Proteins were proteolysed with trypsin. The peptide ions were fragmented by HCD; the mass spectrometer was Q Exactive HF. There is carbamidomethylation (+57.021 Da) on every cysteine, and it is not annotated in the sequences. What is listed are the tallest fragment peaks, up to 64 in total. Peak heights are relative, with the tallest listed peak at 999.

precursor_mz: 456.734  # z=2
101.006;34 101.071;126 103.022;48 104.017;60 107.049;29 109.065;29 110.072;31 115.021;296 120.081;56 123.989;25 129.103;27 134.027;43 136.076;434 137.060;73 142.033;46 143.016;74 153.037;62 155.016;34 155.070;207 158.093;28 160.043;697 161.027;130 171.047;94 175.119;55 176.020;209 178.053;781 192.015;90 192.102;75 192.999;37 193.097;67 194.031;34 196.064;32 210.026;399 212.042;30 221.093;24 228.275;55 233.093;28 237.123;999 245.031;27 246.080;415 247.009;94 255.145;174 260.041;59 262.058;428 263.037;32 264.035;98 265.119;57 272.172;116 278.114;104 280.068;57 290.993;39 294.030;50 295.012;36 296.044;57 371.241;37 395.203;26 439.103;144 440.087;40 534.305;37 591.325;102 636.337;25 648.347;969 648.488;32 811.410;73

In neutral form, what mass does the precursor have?
Neutral mass = 2 × (m/z − 1.00728) = 911.453 Da.

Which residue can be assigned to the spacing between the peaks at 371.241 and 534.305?
A difference of 163.064 is observed; it matches tyrosine (Y), residue mass 163.063.

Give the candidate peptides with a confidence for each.
* TYGGYVPR	confident

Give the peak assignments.
237.123: a2
648.347: y6
136.076: Imm-Y
255.145: y2-NH3
272.172: y2
278.114: internal-YGG
591.325: y5
811.410: y7
265.119: b2
175.119: y1
371.241: y3
534.305: y4
158.093: y1-NH3

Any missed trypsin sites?
None present.

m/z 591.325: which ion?
At m/z 591.325: y5, corresponding to the last 5 residues (GYVPR), charge 1+.

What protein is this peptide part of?
Interferon-related developmental regulator 1-like (LOC112454929, A0A6J1PRB4, Temnothorax curvispinosus), residues 199 to 206 (not unique: other genes encoding it, 1).

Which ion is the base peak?
The m/z 237.123 peak is a2, meaning the first 2 residues (TY), charge 1+, minus CO.